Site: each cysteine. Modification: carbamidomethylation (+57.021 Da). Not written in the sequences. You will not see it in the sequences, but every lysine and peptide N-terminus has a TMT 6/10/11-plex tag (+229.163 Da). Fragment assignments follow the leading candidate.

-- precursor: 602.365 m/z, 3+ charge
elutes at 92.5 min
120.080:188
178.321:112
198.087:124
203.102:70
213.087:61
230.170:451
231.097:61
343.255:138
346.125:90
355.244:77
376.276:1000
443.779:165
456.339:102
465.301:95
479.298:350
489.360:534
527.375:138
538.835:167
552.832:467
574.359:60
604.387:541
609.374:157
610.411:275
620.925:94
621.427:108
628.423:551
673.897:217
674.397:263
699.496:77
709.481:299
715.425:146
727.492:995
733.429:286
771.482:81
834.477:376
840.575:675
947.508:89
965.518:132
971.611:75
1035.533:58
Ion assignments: {"376.276": "y1", "489.360": "y2", "604.387": "y3", "733.429": "y4", "834.477": "y5", "965.518": "y6", "343.255": "b1", "456.339": "b2", "527.375": "b3", "628.423": "b4", "727.492": "b5", "840.575": "b6", "971.611": "b7", "715.425": "y4-H2O", "947.508": "y6-H2O", "610.411": "b4-H2O", "709.481": "b5-H2O", "699.496": "a5", "203.102": "int TE-CO", "213.087": "int TE-H2O", "231.097": "int TE", "346.125": "int TED", "230.170": "tag ion"}
Best candidate: IIATVLMTEDIK
P(correct): 0.99
Also possible: none in contention
Modifications: only the fixed ones | Chemical formula: C76[13C]8H147N15[15N]2O23S | Theoretical neutral mass: 1804.0786 Da | Intensity explained: 72% | Bond coverage: 11 of 11 | Source protein: Eukaryotic translation initiation factor 4 gamma 1 (EIF4G1, Q04637) | Precursor neutral mass: 1804.073 Da | Order not fixed by the main ion series: none

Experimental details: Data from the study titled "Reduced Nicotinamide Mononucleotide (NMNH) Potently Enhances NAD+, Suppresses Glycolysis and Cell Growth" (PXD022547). The sample was prepared from Homo sapiens. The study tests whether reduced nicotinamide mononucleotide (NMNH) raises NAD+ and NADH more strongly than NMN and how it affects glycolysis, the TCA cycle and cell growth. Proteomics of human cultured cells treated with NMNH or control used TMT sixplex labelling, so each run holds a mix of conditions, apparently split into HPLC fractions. The sample: material: cultured cells. Protein cleavage by trypsin. Instrument = Orbitrap Fusion Lumos; fragmentation = HCD.